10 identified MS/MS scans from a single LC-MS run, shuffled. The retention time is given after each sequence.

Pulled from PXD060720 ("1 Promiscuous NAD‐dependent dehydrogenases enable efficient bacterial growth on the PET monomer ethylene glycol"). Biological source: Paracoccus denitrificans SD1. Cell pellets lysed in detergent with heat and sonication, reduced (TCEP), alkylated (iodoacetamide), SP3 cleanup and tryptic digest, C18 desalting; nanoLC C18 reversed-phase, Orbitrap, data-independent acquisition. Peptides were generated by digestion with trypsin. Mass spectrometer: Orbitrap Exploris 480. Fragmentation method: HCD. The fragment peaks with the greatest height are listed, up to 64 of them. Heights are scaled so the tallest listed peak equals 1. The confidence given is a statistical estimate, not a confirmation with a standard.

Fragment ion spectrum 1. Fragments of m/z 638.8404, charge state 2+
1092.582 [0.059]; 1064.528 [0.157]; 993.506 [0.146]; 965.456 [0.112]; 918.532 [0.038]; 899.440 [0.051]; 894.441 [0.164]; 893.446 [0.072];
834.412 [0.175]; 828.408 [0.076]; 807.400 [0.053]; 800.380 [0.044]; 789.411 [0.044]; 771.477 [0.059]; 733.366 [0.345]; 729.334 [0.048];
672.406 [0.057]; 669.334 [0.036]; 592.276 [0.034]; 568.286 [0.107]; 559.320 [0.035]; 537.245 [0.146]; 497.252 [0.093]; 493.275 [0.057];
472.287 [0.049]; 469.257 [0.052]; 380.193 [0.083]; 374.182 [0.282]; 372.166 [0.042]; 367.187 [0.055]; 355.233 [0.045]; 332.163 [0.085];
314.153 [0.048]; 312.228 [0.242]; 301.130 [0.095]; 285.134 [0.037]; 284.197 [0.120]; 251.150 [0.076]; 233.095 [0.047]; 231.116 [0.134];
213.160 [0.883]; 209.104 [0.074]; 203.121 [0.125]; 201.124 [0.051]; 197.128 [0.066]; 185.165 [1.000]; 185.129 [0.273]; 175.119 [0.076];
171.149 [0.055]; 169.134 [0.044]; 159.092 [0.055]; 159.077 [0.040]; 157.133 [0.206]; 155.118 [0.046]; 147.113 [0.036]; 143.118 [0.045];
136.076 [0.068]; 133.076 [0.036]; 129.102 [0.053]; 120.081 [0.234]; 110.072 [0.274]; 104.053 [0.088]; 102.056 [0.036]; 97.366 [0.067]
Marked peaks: y3 +HAF (374.182) | y4 +Y (537.245) | y6 +PV (733.366) | y6(2+) (367.187) | y7 +T (834.412) | y8 +M (965.456) | y9 +V (1064.528) | b2 +VI (213.160) | b3 +V (312.228) | a2 (185.165) | PV-CO internal (169.134) | PV internal (197.128) | VM-CO internal (203.121) | HA internal (209.104) | VM internal (231.116) | MT internal (233.095) | YH internal (301.130) | VMT-H2O internal (314.153) | VMT internal (332.163) | YHA internal (372.166) | PVYH internal (497.252) | PVYHA internal (568.286) | Imm-M (104.053) | Imm-H (110.072) | Imm-F (120.081) | Imm-Y (136.076)
Top candidate: VIVMTPVYHAF
Probability: 99%
Competing matches: none
Eluted at 75.6 min

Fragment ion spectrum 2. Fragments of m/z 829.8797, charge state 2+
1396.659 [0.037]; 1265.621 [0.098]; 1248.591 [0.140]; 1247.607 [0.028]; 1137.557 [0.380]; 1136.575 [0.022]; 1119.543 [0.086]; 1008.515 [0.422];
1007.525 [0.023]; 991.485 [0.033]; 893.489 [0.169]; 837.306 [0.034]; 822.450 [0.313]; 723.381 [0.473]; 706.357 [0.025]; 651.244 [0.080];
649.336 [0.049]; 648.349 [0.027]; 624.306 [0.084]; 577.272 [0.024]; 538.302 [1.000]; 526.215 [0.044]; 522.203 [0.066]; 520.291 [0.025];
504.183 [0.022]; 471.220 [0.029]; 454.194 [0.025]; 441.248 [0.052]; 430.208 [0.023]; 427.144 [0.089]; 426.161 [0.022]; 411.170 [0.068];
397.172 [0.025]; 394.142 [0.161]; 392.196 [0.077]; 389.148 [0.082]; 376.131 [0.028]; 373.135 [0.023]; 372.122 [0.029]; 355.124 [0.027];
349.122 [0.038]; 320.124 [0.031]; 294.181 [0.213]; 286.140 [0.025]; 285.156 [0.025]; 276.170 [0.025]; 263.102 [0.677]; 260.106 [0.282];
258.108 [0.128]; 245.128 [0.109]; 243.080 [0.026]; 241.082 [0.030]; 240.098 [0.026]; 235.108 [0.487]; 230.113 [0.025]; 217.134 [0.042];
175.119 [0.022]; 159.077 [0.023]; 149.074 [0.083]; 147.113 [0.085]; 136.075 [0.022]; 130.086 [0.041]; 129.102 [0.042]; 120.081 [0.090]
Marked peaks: y1 +K (147.113) | y2 +F (294.181) | y3 +F (441.248) | y4 +P (538.302) | y6 +GQ (723.381) | y7 +V (822.450) | y8 +A (893.489) | y9 +N[Deamidated] (1008.515) | y10 +E (1137.557) | y11 +Q (1265.621) | y12 +M (1396.659) | b2 +DF (263.102) | b3 +M (394.142) | b4 +Q (522.203) | b5 +E (651.244) | b7 +N[Deamidated]A (837.306) | y1-H2O (129.102) | y1-NH3 (130.086) | y2-H2O (276.170) | y4-H2O (520.291) | y5-NH3 (649.336) | y6-NH3 (706.357) | y9-NH3 (991.485) | y10-H2O (1119.543) | y11-H2O (1247.607) | y11-NH3 (1248.591) | y11-H2O(2+) (624.306) | b3-H2O (376.131) | a2 (235.108) | PF-CO internal (217.134) | QE-CO internal (230.113) | QE-H2O internal (240.098) | PF internal (245.128) | QE internal (258.108) | MQ internal (260.106) | VGQ internal (285.156) | N[Deamidated]AV internal (286.140) | QEN[Deamidated]-H2O internal (355.124) | QEN[Deamidated] internal (373.135) | MQE internal (389.148) | PFF internal (392.196) | GQPF internal (430.208) | Imm-F (120.081)
Top candidate: DFMQEN[Deamidated]AVGQPFFK
Probability: 99%
Competing matches: none
Eluted at 75.4 min

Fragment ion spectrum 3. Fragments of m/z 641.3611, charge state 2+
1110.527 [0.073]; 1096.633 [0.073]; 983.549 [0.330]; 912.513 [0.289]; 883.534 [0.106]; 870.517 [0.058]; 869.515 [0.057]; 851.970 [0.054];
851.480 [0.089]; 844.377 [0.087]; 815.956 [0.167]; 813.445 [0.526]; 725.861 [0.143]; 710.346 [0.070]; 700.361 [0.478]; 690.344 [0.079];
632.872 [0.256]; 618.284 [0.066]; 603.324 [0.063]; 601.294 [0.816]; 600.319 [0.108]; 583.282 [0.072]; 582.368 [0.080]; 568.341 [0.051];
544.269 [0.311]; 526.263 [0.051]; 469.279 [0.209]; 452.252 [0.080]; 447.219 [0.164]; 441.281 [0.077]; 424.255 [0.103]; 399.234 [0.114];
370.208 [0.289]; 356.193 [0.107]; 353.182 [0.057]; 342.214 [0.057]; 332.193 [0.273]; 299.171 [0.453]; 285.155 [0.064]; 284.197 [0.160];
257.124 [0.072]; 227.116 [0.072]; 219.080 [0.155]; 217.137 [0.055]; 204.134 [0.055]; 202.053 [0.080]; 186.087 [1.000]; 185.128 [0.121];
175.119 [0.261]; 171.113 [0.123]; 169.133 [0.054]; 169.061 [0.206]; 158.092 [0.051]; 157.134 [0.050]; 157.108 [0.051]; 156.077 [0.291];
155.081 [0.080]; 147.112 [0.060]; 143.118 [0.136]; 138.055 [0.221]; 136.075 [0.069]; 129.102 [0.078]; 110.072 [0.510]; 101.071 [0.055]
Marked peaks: y1 +K (147.112) | y2 +G (204.134) | y4 +GA (332.193) | y5 +N[Deamidated] (447.219) | y6 +P (544.269) | y7 +G (601.294) | y8 +V (700.361) | y9 +I (813.445) | y10 +V (912.513) | y11 +A (983.549) | y12 +I (1096.633) | b2 +GQ (186.087) | b3 +I (299.171) | b4 +A (370.208) | b5 +V (469.279) | y1-H2O (129.102) | b2-NH3 (169.061) | b4-NH3 (353.182) | b5-NH3 (452.252) | a2 (158.092) | a4 (342.214) | a5 (441.281) | AV-CO internal (143.118) | GP internal (155.081) | IA-CO internal (157.134) | AV internal (171.113) | IA internal (185.128) | IAV internal (284.197) | Imm-Q (101.071)
Top candidate: GQIAVIVGPN[Deamidated]GAGK
Probability: 99%
Competing matches: none
Eluted at 43.7 min

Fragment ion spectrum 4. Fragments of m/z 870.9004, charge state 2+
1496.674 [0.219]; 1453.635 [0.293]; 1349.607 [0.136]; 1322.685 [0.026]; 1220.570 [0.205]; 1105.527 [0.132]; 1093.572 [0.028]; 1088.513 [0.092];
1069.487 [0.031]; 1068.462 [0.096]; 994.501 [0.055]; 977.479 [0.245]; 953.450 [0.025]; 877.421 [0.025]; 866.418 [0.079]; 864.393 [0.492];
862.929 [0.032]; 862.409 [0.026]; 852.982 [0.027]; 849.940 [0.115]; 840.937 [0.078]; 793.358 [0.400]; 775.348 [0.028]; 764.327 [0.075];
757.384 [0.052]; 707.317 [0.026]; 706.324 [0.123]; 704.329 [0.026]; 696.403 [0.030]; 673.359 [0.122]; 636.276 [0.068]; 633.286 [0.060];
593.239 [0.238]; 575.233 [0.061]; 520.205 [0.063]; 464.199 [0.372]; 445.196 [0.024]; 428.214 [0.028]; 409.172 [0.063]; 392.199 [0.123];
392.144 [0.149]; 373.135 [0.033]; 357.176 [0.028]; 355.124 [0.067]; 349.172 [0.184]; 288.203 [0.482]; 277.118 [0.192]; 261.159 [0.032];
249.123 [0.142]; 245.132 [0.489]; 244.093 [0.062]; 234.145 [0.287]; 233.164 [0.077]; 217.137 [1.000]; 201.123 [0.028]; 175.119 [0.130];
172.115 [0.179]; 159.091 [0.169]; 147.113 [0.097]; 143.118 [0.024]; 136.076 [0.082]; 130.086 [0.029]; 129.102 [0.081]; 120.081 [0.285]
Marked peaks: y1 +K (147.113) | y2 +S (234.145) | y3 +D (349.172) | y4 +N[Deamidated] (464.199) | y5 +E (593.239) | y6 +L (706.324) | y7 +S (793.358) | y8 +A (864.393) | y9 +L (977.479) | y10 +Q (1105.527) | y11 +D (1220.570) | y12 +E (1349.607) | y13 +F (1496.674) | b2 +MI (245.132) | b3 +F (392.199) | b5 +ED (636.276) | b6 +Q (764.327) | b7 +L (877.421) | y1-H2O (129.102) | y1-NH3 (130.086) | y5-H2O (575.233) | y7-H2O (775.348) | y10-NH3 (1088.513) | a2 (217.137) | SL internal (201.123) | IF-CO internal (233.164) | DQ internal (244.093) | FE-CO internal (249.123) | IF internal (261.159) | FE internal (277.118) | EDQ-H2O internal (355.124) | DQL internal (357.176) | EDQ internal (373.135) | FED internal (392.144) | DQLA internal (428.214) | SLEN[Deamidated] internal (445.196) | FEDQ internal (520.205) | Imm-F (120.081)
Top candidate: MIFEDQLASLEN[Deamidated]DSK
Probability: 99%
Competing matches: none
Eluted at 74.4 min

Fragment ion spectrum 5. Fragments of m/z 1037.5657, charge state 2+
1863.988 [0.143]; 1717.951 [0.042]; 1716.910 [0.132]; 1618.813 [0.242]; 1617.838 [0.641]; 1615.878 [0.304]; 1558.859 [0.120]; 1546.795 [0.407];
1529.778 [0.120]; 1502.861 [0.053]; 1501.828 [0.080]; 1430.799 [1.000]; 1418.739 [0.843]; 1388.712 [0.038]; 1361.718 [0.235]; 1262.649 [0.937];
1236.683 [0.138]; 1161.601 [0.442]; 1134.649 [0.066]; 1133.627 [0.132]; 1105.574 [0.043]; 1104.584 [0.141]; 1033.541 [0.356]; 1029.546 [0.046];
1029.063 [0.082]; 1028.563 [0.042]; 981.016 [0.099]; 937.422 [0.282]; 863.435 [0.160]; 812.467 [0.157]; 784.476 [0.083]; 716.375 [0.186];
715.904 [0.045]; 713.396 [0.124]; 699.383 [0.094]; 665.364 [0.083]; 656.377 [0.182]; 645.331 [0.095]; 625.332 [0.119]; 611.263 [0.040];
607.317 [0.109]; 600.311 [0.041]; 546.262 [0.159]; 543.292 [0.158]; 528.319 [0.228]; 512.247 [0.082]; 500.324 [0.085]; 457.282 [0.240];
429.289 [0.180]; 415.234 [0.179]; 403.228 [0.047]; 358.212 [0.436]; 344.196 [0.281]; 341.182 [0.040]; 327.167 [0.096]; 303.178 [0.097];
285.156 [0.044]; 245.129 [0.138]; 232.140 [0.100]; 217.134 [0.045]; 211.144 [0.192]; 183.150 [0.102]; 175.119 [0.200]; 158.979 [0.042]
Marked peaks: y1 +R (175.119) | y2 +G (232.140) | y3 +A (303.178) | y5 +NE (546.262) | y6 +V (645.331) | y7 +A (716.375) | y8 +F (863.435) | y10 +GL (1033.541) | y11 +A (1104.584) | y12 +G (1161.601) | y13 +T (1262.649) | y14 +V (1361.718) | y15 +G (1418.739) | y16 +Q (1546.795) | y17 +A (1617.838) | y18 +V (1716.910) | y19 +F (1863.988) | y20(2+) +P (981.016) | b2 +LP (211.144) | b3 +F (358.212) | b4 +V (457.282) | b5 +A (528.319) | b6 +Q (656.377) | b7 +G (713.396) | b8 +V (812.467) | y16-NH3 (1529.778) | a2 (183.150) | a4 (429.289) | a5 (500.324) | a8 (784.476) | prec-H2O(2+) (1028.563) | PF-CO internal (217.134) | PF internal (245.129) | QGV internal (285.156) | PFV internal (344.196) | PFVA internal (415.234) | PFVAQ internal (543.292) | PFVAQG internal (600.311) | prec-H2O(2+) 13C (1029.063)
Top candidate: LPFVAQGVTGAGLFAVNEAGR
Probability: 90%
Competing matches: none
Eluted at 93.0 min

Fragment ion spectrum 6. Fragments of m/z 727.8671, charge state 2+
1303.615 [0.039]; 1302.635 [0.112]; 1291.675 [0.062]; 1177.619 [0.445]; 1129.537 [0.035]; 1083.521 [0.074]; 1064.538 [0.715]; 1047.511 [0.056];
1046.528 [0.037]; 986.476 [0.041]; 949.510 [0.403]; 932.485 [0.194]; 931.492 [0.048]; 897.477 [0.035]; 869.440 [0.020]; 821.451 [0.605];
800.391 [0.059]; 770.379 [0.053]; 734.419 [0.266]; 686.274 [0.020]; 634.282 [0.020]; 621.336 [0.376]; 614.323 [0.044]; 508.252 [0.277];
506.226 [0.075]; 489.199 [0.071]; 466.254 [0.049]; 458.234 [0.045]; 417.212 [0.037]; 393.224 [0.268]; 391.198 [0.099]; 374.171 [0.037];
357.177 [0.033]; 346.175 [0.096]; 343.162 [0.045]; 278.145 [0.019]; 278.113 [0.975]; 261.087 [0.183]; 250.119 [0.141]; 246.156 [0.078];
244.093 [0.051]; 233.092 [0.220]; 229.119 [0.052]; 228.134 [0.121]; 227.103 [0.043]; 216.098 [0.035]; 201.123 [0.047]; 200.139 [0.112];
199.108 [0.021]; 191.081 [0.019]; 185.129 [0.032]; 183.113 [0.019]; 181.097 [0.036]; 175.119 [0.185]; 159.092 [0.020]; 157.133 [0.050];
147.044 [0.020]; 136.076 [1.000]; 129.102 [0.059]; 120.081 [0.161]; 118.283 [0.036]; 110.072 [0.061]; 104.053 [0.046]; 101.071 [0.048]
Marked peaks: y1 +R (175.119) | y2 +A (246.156) | y3 +F (393.224) | y4 +D (508.252) | y5 +I (621.336) | y6 +I (734.419) | y7 +S (821.451) | y8 +Q (949.510) | y9 +D (1064.538) | y10 +L (1177.619) | y11 +N (1291.675) | b2 +YN (278.113) | b3 +L (391.198) | b4 +D (506.226) | b5 +Q (634.282) | y8-H2O (931.492) | y8-NH3 (932.485) | y8-H2O(2+) (466.254) | y9-H2O (1046.528) | y9-NH3 (1047.511) | b2-NH3 (261.087) | b3-NH3 (374.171) | b4-NH3 (489.199) | a2 (250.119) | SI-H2O internal (183.113) | NL-CO internal (200.139) | SI internal (201.123) | QS internal (216.098) | NL internal (228.134) | LD internal (229.119) | DQ internal (244.093) | NLD internal (343.162) | LDQ internal (357.177) | Imm-Q (101.071) | Imm-F (120.081) | Imm-Y (136.076)
Top candidate: YNLDQSIIDFAR
Probability: 99%
Competing matches: none
Eluted at 81.3 min

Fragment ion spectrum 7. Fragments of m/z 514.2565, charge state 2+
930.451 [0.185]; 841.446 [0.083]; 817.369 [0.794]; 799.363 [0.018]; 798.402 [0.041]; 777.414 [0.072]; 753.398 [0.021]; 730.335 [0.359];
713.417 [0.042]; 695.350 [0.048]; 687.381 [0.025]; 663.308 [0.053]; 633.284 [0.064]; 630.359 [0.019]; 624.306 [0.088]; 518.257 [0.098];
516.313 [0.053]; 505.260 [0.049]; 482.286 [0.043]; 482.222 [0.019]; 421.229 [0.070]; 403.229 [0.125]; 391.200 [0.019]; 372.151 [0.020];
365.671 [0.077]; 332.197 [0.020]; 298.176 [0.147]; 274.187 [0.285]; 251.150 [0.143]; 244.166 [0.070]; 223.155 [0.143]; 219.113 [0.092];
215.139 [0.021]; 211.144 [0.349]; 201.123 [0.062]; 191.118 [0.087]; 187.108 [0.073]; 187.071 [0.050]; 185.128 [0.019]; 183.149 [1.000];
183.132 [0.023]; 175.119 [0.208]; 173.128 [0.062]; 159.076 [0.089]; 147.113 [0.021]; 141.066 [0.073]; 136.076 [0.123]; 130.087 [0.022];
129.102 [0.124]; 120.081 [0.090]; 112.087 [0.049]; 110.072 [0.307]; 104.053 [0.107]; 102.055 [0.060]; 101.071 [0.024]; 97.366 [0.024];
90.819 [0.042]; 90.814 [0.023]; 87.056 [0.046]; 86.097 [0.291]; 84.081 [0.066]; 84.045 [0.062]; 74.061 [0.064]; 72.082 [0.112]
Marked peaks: y1 +R (175.119) | y2 +V (274.187) | y3 +E (403.229) | y4 +D (518.257) | y5 +D (633.284) | y6 +P (730.335) | y6(2+) (365.671) | y7 +S (817.369) | y8 +I (930.451) | b2 +PI (211.144) | b3 +S (298.176) | y7-H2O (799.363) | a2 (183.149) | IS-CO internal (173.128) | IS internal (201.123) | Imm-V (72.082) | Imm-E-H2O (84.045) | Imm-L/I (86.097) | Imm-E (102.055) | Imm-R-NH3 (112.087)
Top candidate: PISPDDEVR
Probability: 99%
Competing matches: none
Eluted at 20.1 min

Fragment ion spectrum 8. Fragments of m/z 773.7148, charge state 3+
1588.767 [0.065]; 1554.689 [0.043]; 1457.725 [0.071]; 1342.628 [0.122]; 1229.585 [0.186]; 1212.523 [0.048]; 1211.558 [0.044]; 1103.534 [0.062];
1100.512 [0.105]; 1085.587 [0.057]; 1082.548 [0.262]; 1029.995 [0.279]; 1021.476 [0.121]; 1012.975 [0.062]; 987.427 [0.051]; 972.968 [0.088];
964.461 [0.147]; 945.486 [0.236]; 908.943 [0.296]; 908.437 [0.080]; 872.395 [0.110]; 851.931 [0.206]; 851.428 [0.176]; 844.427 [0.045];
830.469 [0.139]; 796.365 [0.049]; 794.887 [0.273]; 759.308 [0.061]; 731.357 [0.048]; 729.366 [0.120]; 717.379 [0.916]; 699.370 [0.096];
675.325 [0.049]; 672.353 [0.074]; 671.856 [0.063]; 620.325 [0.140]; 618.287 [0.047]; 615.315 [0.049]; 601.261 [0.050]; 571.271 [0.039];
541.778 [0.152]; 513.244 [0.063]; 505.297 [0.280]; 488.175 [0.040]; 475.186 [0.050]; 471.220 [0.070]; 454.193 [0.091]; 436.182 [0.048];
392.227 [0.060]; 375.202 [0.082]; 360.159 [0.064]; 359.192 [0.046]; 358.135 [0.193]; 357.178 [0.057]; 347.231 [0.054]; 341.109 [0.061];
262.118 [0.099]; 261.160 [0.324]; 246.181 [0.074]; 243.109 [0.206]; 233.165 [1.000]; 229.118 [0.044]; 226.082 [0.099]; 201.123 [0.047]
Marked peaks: y2 +VK (246.181) | y3 +T (347.231) | y5 +GT (505.297) | y6 +N[Deamidated] (620.325) | y7 +P (717.379) | y7(2+) (359.192) | y8 +I (830.469) | y9 +D (945.486) | y10 +H (1082.548) | y10(2+) (541.778) | y11(2+) +F (615.315) | y12(2+) +L (671.856) | y13 +D (1457.725) | y13(2+) (729.366) | y14 +M (1588.767) | y14(2+) (794.887) | y15(2+) +I (851.428) | y16(2+) +D (908.943) | y17(2+) +Q (972.968) | y18(2+) +N (1029.995) | y19(2+) +F (1103.534) | b2 +LF (261.160) | b3 +N (375.202) | b5 +QD (618.287) | y7-H2O (699.370) | y17-NH3(2+) (964.461) | y18-NH3(2+) (1021.476) | b5-NH3 (601.261) | a2 (233.165) | TV internal (201.123) | DI internal (229.118) | NQ internal (243.109) | FN internal (262.118) | QDI internal (357.178) | NQD internal (358.135) | DIM internal (360.159) | NQDI internal (471.220) | DIMD internal (475.186) | DLFH internal (513.244) | PN[Deamidated]GTTV internal (571.271) | y12(2+) 13C (672.353) | y15(2+) 13C (851.931)
Top candidate: LFNQDIMDLFHDIPN[Deamidated]GTTVK
Probability: 99%
Competing matches: none
Eluted at 103.9 min

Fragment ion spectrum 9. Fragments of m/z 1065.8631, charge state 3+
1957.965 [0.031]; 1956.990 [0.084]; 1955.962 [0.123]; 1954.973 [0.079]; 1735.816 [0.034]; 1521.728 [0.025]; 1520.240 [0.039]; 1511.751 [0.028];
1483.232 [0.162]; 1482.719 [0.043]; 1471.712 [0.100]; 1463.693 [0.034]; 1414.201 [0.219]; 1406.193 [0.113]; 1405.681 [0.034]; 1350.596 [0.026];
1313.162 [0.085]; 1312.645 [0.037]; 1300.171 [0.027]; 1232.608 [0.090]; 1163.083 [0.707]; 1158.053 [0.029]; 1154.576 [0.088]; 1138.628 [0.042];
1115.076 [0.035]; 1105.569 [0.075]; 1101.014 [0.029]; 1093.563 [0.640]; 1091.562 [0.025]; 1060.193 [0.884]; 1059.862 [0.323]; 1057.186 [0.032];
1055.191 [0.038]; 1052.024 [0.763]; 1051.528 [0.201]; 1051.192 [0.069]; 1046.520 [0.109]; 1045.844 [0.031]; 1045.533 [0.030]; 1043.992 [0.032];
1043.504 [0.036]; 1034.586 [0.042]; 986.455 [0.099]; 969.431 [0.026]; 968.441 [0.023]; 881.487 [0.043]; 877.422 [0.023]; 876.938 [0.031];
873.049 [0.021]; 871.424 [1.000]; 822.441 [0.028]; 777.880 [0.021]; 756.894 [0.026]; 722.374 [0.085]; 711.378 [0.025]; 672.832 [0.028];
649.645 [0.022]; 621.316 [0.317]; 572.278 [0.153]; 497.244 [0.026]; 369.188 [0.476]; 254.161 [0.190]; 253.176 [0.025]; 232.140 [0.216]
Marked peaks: y2 +GR (232.140) | y5 +NPE (572.278) | y8 +GIE (871.424) | y9 +N[Deamidated] (986.455) | y11(2+) +RV (621.316) | y14(2+) +TPD (777.880) | y16(2+) +PT (876.938) | y19(2+) +HNV (1052.024) | y21(2+) +PD (1158.053) | y26(2+) (1414.201) | y27(2+) +D (1471.712) | y28(2+) +P (1520.240) | b2 +RP (254.161) | b3 +D (369.188) | b4 +Q (497.244) | b6 +TI (711.378) | b8 +AV (881.487) | b10 +PD (1093.563) | b12(2+) +HN (672.832) | b13(2+) +V (722.374) | b18 (1954.973) | b20(2+) +RV (1105.569) | b21(2+) +N[Deamidated] (1163.083) | b24(2+) +GIE (1312.645) | b27(2+) +NPE (1482.719) | y9-H2O (968.441) | y9-NH3 (969.431) | y16-NH3 (1735.816) | y19-NH3(2+) (1043.504) | y20-NH3(2+) (1101.014) | y26-NH3(2+) (1405.681) | b21-NH3(2+) (1154.576) | prec-H2O(3+) (1059.862) | prec-NH3(3+) (1060.193) | b18 13C (1955.962)
Top candidate: RPDQTIAVPDHNVPTTPDRVN[Deamidated]GIENPEGR
Probability: 99%
Competing matches: none
Eluted at 43.0 min

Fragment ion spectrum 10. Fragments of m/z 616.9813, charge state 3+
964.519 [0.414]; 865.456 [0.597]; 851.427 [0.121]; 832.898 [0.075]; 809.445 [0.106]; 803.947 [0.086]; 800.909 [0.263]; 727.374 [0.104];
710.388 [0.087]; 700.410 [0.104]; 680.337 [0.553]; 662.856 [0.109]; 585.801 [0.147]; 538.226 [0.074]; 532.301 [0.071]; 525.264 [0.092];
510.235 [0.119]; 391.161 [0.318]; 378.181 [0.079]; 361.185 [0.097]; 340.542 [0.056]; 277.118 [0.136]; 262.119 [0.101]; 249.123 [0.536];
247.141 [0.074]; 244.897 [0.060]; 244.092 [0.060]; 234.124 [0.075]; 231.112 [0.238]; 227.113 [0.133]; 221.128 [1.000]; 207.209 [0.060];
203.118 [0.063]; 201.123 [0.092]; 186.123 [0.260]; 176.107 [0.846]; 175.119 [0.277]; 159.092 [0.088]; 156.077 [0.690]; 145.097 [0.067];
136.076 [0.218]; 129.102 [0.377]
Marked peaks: y1 +H (156.077) | y2 +A (227.113) | y6 (680.337) | y8 +GK (865.456) | y9 +V (964.519) | y10(2+) +V (532.301) | y12(2+) +NF (662.856) | y13(2+) +E (727.374) | y14(2+) +F (800.909) | y15(2+) +T (851.427) | b2 +FT (249.123) | b2-H2O (231.112) | b3-H2O (378.181) | a2 (221.128) | GK internal (186.123) | NF-CO internal (234.124) | EN internal (244.092) | NF internal (262.119) | FE internal (277.118) | NFV internal (361.185) | FEN internal (391.161) | PNELA internal (525.264) | FENF internal (538.226)
Top candidate: FTFENFVVGKPNELAH
Probability: 99%
Competing matches: none
Eluted at 76.8 min